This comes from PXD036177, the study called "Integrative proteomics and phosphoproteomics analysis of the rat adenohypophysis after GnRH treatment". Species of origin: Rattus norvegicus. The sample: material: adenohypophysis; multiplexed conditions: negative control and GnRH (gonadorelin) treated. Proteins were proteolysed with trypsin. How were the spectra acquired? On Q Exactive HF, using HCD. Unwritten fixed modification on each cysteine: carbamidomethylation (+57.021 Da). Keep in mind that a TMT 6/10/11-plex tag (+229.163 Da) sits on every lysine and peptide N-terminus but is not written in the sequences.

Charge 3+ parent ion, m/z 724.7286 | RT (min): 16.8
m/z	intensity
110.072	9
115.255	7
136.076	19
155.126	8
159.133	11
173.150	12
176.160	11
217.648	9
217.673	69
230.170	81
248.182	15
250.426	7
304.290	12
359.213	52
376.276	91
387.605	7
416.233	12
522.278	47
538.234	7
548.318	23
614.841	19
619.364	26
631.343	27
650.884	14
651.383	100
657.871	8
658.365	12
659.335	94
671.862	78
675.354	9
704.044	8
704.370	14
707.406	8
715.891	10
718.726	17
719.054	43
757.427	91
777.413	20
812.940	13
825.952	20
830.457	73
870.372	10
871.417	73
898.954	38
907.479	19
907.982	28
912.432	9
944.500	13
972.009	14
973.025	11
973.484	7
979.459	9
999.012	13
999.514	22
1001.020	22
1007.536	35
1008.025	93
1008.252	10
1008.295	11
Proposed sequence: EYHPDKNPNAGDK
How sure: very strong
Runners-up: n/a
Modifications: only the fixed ones | Calculated monoisotopic mass: 2171.1580 Da | Error: +2.8 ppm | Intensity explained: 66% | Protein match: DnaJ homolog subfamily A member 2 (Dnaja2, O35824) | Position in protein: 34-46 | Precursor neutral mass: 2171.164 Da
Interpreted peaks:
110.072	9	imm(H)
115.255	7	none
136.076	19	imm(Y)
155.126	8	none
159.133	11	none
173.150	12	none
176.160	11	none
217.648	9	none
217.673	69	none
230.170	81	cleaved tag
248.182	15	none
250.426	7	none
304.290	12	none
359.213	52	b1
376.276	91	y1
387.605	7	none
416.233	12	none
522.278	47	b2
538.234	7	none
548.318	23	none
614.841	19	b6++
619.364	26	y4
631.343	27	a3
650.884	14	none
651.383	100	y8++
657.871	8	none
658.365	12	none
659.335	94	b3
671.862	78	b7++
675.354	9	none
704.044	8	none
704.370	14	none
707.406	8	HPDK internal
715.891	10	none
718.726	17	parent-H2O+++
719.054	43	parent-NH3+++
757.427	91	y10++
777.413	20	b9++
812.940	13	none
825.952	20	y11++
830.457	73	y6
870.372	10	none
871.417	73	b5
898.954	38	b12++
907.479	19	y12++
907.982	28	y12++ M+1
912.432	9	none
944.500	13	y7
972.009	14	none
973.025	11	none
973.484	7	none
979.459	9	none
999.012	13	none
999.514	22	none
1001.020	22	none
1007.536	35	none
1008.025	93	none
1008.252	10	none
1008.295	11	none